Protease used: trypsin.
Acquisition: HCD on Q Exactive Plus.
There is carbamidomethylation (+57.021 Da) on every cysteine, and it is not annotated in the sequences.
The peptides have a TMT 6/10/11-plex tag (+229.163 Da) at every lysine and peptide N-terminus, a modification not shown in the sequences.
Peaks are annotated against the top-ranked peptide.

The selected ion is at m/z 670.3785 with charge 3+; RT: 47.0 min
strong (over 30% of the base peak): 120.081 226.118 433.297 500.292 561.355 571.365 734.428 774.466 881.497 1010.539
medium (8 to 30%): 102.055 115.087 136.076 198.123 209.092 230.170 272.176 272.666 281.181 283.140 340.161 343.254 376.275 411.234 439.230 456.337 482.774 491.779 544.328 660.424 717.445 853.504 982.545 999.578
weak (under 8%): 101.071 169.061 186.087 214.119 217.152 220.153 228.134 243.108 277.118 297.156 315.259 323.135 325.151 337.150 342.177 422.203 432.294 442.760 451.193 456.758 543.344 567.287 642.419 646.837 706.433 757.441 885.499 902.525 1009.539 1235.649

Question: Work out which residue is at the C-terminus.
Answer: Lysine [K].

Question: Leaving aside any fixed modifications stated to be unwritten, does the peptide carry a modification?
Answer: No, none to report.

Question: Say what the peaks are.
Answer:
immonium Q 101.071
immonium E 102.055
immonium F 120.081
immonium Y 136.076
int. QG 186.087
int. PQ-CO 198.123
int. GGV 214.119
y2²⁺ 217.152
int. PQ 226.118
int. VQ 228.134
intact tag 230.170
int. QGG 243.108
y3-NH3²⁺ 272.666
int. FE 277.118
y3²⁺ 281.181
int. PQG 283.140
a1 315.259
int. PQGG 340.161
int. QGGV 342.177
b1 343.254
y1 376.275
y2 433.297
int. PQGGV 439.230
b2 456.337
y8-NH3²⁺ 491.779
y8²⁺ 500.292
y3-H2O 543.344
y3-NH3 544.328
y3 561.355
int. PQGGVQ 567.287
b3 571.365
y4 660.424
a4 706.433
y5 717.445
b4 734.428
y6-NH3 757.441
y6 774.466
a5 853.504
b5 881.497
y7-NH3 885.499
y7 902.525
y8-NH3 982.545
y8 999.578
b6 1010.539
b8 1235.649

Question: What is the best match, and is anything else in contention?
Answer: IIDYFEPQGGVQGK, firm, 99%

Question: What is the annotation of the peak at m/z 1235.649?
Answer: Peak m/z 1235.649 -> b8: the first 8 residues (IIDYFEPQ), charge 1+.

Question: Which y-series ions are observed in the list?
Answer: y1, y2, y3, y4, y5, y6, y7 and y8.